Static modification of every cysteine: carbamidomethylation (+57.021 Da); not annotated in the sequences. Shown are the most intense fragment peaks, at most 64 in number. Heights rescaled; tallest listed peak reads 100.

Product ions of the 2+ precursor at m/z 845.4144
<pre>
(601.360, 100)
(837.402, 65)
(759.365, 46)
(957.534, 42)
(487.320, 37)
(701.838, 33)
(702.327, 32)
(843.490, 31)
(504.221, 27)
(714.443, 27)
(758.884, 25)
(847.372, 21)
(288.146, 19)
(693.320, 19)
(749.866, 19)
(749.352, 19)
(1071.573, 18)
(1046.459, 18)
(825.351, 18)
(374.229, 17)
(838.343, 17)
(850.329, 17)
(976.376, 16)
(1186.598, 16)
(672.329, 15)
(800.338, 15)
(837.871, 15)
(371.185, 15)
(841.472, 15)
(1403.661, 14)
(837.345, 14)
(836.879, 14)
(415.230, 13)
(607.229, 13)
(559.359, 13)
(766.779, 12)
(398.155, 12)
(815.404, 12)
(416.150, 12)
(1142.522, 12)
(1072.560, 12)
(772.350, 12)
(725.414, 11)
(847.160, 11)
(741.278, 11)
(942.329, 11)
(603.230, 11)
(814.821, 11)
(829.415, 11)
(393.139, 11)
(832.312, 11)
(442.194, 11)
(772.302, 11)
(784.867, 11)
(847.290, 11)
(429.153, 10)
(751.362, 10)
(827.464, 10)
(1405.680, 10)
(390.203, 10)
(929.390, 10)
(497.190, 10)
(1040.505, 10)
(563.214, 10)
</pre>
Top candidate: SSLTDDNNEINLNIK (0.99)
Modified residues: none
Elemental formula: C69H116N20O29
Mass error: -4.4 ppm
Bonds covered: 8 of 14
Observed mass: 1688.814 Da
Order taken from the database: S1-L3, T4-D5, L12-K15
Interpreted peaks: y5 601.36, y8 957.53, y4 487.32, y12²⁺ 701.84, y7 843.49, b5 504.22, y6 714.44, y12-NH3²⁺ 693.32, y13-NH3²⁺ 749.87, y9 1071.57, b9 976.38, y10 1186.60, b4-H2O 371.19

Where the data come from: Experimental condition: organism: Macaca fascicularis; material: sperm. Protease for the digest: trypsin. Instrument: timsTOF Pro.